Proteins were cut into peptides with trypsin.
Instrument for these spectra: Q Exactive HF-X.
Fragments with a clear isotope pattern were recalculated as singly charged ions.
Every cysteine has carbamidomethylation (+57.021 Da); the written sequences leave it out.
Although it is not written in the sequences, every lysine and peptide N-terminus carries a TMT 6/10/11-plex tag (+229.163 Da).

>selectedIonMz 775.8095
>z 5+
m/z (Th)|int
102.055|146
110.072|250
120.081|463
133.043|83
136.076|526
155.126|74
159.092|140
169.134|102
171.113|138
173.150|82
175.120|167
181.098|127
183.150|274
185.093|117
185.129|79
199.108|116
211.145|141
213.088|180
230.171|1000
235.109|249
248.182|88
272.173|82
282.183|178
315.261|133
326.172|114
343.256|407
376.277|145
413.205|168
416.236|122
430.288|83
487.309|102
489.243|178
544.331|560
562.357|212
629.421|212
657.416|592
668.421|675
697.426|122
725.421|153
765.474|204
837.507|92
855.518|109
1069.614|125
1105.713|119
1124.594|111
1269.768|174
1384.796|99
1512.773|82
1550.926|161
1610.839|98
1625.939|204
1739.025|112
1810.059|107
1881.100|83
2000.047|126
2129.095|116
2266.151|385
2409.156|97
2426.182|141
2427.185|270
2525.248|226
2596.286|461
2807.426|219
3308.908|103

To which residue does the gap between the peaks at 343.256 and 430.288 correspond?
The gap amounts to 87.032; the matching residue is serine (S) at residue mass 87.032.

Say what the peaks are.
{"175.120": "y_1+ +R", "489.243": "y_4+ +EQG", "1124.594": "y_7+ +YKD", "2000.047": "y_14+", "2129.095": "y_15+ +E", "2426.182": "y_17+ +CH", "2525.248": "y_18+ +V", "2596.286": "y_19+ +A", "343.256": "b_1+ +L", "430.288": "b_2+ +S", "544.331": "b_3+ +N", "657.416": "b_4+ +L", "855.518": "b_6+ +PT", "1069.614": "b_8+ +VD", "2409.156": "y_17-NH3+", "837.507": "b_6-H2O+", "315.261": "a_1+", "629.421": "a_4+", "282.183": "internal-PIA", "326.172": "internal-DPI", "413.205": "internal-PTVD", "102.055": "imm E", "110.072": "imm H", "133.043": "imm C(cam)", "136.076": "imm Y", "230.171": "cleaved tag", "2427.185": "y_17+ isotope"}

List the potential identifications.
LSNLPTVDPIAVCHELYNTIRDYKDEQGR
Est. probability: 0.99
Competing matches: nothing close

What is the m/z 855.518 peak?
The peak at m/z 855.518 comes from b_6+, that is, the first 6 residues (LSNLPT), charge 1+.

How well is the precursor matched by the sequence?
Compared with the calculated m/z (775.8091), the error amounts to +0.6 ppm.